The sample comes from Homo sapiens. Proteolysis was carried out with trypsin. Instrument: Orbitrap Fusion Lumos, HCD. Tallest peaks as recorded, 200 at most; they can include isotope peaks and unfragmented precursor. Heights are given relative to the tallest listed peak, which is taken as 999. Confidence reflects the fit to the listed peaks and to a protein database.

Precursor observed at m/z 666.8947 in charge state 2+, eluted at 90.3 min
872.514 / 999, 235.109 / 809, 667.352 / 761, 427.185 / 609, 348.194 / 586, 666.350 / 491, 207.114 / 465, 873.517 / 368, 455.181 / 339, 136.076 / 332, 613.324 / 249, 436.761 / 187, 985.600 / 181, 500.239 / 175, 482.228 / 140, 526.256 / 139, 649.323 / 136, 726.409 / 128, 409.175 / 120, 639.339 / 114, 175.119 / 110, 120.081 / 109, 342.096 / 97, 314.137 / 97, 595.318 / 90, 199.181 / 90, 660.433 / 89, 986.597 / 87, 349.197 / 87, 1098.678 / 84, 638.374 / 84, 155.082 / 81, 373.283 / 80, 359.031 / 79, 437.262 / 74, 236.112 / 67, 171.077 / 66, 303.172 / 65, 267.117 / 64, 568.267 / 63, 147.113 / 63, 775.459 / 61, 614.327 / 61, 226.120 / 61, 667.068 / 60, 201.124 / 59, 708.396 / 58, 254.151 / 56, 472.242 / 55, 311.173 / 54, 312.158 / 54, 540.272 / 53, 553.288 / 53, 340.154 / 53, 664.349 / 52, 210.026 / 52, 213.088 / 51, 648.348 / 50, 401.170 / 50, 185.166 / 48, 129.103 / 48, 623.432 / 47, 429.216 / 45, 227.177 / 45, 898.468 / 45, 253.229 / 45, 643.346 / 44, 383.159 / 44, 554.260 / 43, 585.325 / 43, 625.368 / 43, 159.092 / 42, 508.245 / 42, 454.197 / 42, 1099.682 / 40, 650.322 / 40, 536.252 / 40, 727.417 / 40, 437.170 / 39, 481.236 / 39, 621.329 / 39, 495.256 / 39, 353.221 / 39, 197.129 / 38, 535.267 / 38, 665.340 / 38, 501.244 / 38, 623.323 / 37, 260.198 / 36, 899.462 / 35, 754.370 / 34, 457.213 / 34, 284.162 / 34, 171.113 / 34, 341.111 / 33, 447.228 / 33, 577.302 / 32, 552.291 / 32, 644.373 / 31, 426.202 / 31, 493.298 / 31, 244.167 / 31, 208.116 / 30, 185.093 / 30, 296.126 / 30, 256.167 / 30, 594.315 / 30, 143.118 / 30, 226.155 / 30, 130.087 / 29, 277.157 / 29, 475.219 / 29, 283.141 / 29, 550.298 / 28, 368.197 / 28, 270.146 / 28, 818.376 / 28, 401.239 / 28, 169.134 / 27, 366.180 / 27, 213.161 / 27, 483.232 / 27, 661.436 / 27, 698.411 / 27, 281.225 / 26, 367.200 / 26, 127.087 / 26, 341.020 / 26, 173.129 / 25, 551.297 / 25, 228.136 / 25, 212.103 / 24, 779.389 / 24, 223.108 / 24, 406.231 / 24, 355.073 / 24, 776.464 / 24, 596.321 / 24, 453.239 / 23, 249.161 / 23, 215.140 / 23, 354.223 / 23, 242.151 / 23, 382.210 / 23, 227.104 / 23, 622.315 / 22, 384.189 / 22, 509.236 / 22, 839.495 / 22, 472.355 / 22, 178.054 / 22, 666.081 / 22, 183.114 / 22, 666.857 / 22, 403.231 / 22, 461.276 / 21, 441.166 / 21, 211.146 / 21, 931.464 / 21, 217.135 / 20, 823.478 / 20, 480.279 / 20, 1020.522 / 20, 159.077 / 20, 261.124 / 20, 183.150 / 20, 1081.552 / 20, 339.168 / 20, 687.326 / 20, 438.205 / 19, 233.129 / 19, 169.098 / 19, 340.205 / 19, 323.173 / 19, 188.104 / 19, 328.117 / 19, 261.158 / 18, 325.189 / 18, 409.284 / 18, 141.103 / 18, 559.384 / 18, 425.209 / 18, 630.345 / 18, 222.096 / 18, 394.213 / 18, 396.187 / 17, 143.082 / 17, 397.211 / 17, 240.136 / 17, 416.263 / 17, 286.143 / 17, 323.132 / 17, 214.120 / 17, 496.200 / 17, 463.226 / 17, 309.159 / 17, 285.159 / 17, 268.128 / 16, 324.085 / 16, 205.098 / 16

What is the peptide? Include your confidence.
AYLLPN(deam)TSVIIK [99%]

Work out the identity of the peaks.
129.103  y1-H2O
130.087  y1-NH3
136.076  imm Y
147.113  y1
183.150  internal LP-CO
185.093  internal PN(deam)-CO
185.166  internal VI-CO
199.181  internal LL-CO
207.114  a2
208.116  a2 13C
211.146  internal LP
213.088  internal PN(deam)
213.161  internal VI
227.177  internal LL
235.109  b2
236.112  b2 13C
249.161  internal YL-CO
260.198  y2
277.157  internal YL
296.126  internal PN(deam)T-H2O
314.137  internal PN(deam)T
348.194  b3
349.197  b3 13C
373.283  y3
401.170  internal PN(deam)TS
401.239  internal TSVI
436.761  y8(2+)
437.262  y8(2+) 13C
461.276  b4
472.355  y4
493.298  y9(2+)
500.239  internal PN(deam)TSV
501.244  internal PN(deam)TSV 13C
559.384  y5
613.324  internal PN(deam)TSVI
614.327  internal PN(deam)TSVI 13C
660.433  y6
661.436  y6 13C
775.459  y7
776.464  y7 13C
872.514  y8
873.517  y8 13C
985.600  y9
986.597  y9 13C
1098.678  y10
1099.682  y10 13C

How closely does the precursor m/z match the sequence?
Calculated m/z 666.8923 implies an error of +3.6 ppm.

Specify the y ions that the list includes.
y1, y2, y3, y4, y5, y6, y7, y8, y9 and y10.

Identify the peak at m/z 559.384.
It is y5 at m/z 559.384: the last 5 residues (SVIIK), charge 1+.